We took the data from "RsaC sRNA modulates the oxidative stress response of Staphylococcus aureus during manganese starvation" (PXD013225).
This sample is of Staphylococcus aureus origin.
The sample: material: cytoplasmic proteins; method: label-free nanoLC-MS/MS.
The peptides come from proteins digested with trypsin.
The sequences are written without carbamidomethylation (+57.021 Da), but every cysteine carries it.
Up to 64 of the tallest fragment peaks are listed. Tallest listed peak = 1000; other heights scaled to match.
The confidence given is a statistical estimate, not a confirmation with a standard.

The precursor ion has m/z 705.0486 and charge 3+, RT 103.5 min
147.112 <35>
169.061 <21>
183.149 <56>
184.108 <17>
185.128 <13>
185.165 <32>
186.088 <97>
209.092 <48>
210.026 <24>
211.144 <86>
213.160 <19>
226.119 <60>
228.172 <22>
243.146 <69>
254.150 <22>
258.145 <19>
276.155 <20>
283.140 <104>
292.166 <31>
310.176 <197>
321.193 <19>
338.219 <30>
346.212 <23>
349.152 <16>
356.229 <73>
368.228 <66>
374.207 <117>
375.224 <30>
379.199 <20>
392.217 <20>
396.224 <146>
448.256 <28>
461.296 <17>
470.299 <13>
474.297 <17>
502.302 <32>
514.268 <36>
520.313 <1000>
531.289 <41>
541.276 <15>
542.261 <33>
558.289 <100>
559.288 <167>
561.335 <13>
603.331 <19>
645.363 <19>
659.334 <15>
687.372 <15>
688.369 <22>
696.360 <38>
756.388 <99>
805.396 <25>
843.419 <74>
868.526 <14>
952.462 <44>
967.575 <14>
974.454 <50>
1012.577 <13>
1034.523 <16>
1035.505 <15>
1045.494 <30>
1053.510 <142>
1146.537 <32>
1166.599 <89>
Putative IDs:
1) ENKGKVVLVTAMSPTPAGEGK, probability 90%
Mods: none; Chemical formula: C91H157N25O30S; Explained intensity: 12%; Protein's organism: Staphylococcus aureus; Neutral mass: 2112.124 Da; Order not fixed by the main ion series: E1-L8, P16-G20
Annotated peaks: {"147.112": "y1", "558.289": "y6", "561.335": "b11-H2O(2+)", "659.334": "y7", "756.388": "y8", "843.419": "y9", "868.526": "b8", "967.575": "b9", "974.454": "y10", "1045.494": "y11", "1146.537": "y12"}